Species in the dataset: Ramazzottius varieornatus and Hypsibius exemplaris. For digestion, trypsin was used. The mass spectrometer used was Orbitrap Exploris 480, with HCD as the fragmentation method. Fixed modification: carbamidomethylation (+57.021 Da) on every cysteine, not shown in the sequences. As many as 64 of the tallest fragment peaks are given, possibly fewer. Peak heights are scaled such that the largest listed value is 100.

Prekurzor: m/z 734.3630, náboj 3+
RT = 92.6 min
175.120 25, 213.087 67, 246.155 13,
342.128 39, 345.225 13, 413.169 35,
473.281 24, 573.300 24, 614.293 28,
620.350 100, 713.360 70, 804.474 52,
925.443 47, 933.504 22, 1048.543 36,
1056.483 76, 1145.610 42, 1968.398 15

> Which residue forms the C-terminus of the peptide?
Arginine, i.e. R.

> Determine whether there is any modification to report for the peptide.
No modifications to list.

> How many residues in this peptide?
The peptide is 19 residues long.

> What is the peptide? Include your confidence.
YIAHEVPDMPDEAIFQVAR
Match confidence: 0.99
Could also be: -

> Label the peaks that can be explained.
y1 175.12, internal PD 213.09, y2 246.16, internal PDE 342.13, y3 345.23, internal PDEA 413.17, y4 473.28, y10^2+ 573.30, b5 614.29, y5 620.35, b6 713.36, y7 804.47, b8 925.44, y8 933.50, y9 1048.54, b9 1056.48, y10 1145.61

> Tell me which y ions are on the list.
y1, y2, y3, y4, y5, y7, y8, y9 and y10.